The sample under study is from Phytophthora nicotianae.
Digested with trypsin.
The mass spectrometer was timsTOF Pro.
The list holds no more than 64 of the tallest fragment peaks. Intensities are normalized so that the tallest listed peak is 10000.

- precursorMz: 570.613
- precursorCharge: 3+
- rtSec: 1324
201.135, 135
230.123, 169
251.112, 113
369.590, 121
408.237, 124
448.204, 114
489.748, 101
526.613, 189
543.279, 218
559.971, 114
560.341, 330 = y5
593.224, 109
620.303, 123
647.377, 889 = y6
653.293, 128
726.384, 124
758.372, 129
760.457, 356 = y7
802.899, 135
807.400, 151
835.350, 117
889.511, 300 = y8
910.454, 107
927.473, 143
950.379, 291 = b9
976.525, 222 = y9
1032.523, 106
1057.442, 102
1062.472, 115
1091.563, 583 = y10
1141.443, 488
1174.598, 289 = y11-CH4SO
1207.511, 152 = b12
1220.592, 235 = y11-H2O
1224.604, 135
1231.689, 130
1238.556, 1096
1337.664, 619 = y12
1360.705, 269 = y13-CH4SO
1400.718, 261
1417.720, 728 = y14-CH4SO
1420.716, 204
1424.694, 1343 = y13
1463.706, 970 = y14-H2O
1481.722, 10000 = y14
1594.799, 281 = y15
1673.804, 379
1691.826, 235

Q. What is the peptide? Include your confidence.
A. DLGSVM[Oxidation]DSELSGDLKK
Confidence: 99%

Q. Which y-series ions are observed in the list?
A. y5, y6, y7, y8, y9, y10, y12, y13, y14 and y15.

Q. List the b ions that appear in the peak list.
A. b9 and b12.